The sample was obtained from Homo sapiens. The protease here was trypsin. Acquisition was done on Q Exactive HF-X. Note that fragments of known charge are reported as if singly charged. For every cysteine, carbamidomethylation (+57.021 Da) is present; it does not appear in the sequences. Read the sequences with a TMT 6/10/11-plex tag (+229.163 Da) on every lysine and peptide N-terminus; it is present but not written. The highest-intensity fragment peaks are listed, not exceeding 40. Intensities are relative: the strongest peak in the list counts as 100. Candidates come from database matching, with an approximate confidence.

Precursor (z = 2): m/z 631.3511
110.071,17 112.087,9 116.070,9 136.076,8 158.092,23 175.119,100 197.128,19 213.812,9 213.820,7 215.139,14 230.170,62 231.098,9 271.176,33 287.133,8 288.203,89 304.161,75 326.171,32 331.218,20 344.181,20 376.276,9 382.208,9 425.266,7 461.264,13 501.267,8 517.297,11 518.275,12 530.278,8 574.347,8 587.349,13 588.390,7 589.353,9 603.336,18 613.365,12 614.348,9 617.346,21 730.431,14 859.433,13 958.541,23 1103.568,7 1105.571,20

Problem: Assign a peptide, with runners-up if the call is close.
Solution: SSNVLLDER (confident)

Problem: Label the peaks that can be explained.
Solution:
mz,ion
112.09,imm. R-17
158.09,y1-17
175.12,y1
230.17,tag ion
287.13,y2-17
304.16,y2
518.28,b3
589.35,a4
617.35,b4
730.43,b5
958.54,b7

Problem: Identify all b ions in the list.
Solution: b3, b4, b5 and b7.

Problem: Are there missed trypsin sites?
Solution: No missed sites.

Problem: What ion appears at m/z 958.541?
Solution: For m/z 958.541, the assignment is b7: the first 7 residues (SSNVLLD), charge 1+.

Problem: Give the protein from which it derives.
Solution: Interleukin-1 receptor-associated kinase 1 (IRAK1, P51617), residues 343 to 351.